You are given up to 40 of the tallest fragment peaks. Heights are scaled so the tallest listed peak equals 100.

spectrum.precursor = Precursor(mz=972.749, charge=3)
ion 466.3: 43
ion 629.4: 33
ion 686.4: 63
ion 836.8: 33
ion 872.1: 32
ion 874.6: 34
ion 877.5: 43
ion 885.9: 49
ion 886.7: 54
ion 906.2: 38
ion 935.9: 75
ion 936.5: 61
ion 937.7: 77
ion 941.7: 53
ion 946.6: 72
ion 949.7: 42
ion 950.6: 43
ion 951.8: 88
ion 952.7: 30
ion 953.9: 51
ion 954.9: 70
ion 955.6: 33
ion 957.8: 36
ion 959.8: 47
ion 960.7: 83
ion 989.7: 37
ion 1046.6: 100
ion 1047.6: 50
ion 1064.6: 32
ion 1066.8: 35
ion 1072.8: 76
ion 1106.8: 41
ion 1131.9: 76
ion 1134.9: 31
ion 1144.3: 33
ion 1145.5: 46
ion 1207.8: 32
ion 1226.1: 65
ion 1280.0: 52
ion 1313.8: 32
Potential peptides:
1. QVYEEEYGSN(deam)LEDDVVGDTSGYYQR - 0.75
2. Q(deam)VYEEEYGSNLEDDVVGDTSGYYQR - 0.05
Precursor neutral mass: 2915.225 Da
Matched peaks, assuming the first: {"y3": 466.3, "y4": 629.4, "y5": 686.4, "b15²⁺": 886.7, "b16²⁺": 935.9, "b17-H2O²⁺": 955.6, "y9": 1046.6, "y9 13C": 1047.6, "b19²⁺": 1072.8, "y20²⁺": 1134.9, "y10": 1145.5, "b22²⁺": 1226.1}

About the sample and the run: Sample origin: Mus musculus. The sample: run type: fraction series; material: brain; extract: whole proteome, in-gel tryptic digest; fraction: 10. Protease used: trypsin. Fragmentation was carried out by CID, with LTQ Orbitrap as the instrument. The fragment scans are low resolution (about ±0.5 m/z).